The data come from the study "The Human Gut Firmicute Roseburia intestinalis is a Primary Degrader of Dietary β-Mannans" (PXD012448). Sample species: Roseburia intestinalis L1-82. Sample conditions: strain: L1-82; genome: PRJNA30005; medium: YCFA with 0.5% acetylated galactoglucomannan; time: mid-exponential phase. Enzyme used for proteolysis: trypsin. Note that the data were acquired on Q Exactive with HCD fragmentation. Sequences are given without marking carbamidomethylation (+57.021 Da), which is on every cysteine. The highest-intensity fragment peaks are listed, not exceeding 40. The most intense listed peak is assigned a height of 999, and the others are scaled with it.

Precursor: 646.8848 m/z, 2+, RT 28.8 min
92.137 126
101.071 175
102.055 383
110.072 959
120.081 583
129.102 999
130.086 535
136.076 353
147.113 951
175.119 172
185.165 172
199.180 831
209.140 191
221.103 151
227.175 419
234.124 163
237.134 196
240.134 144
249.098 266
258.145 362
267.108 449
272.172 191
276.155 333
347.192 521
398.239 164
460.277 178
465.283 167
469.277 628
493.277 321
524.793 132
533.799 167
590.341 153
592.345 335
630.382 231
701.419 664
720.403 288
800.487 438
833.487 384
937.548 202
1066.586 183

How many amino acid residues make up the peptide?
It has 12 residues.

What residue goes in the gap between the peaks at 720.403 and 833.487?
gap=113.084; residue=leucine or isoleucine (L/I); residue mass=113.084

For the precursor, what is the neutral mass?
Taking the proton mass 1.00728 off the m/z and then multiplying by 2 gives 1291.755 Da.

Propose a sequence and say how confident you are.
LLEHVAGLIAEK (99%)

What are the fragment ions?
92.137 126 unassigned
101.071 175 unassigned
102.055 383 imm(E)
110.072 959 imm(H)
120.081 583 unassigned
129.102 999 y1-H2O
130.086 535 y1-NH3
136.076 353 unassigned
147.113 951 y1
175.119 172 unassigned
185.165 172 unassigned
199.180 831 a2
209.140 191 internal HV-CO
221.103 151 unassigned
227.175 419 b2
234.124 163 unassigned
237.134 196 internal HV
240.134 144 unassigned
249.098 266 internal EH-H2O
258.145 362 y2-H2O
267.108 449 internal EH
272.172 191 unassigned
276.155 333 y2
347.192 521 y3
398.239 164 unassigned
460.277 178 y4
465.283 167 a4
469.277 628 y9^2
493.277 321 b4
524.793 132 y10-H2O^2
533.799 167 y10^2
590.341 153 y11^2
592.345 335 b5
630.382 231 y6
701.419 664 y7
720.403 288 b7
800.487 438 y8
833.487 384 b8
937.548 202 y9
1066.586 183 y10

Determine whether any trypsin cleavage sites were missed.
No site was missed.

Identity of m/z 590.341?
m/z: 590.341 | Ion: y11^2 | Description: the last 11 residues (LEHVAGLIAEK), charge 2+

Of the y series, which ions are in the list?
y1, y2, y3, y4, y6, y7, y8, y9, y10 and y11.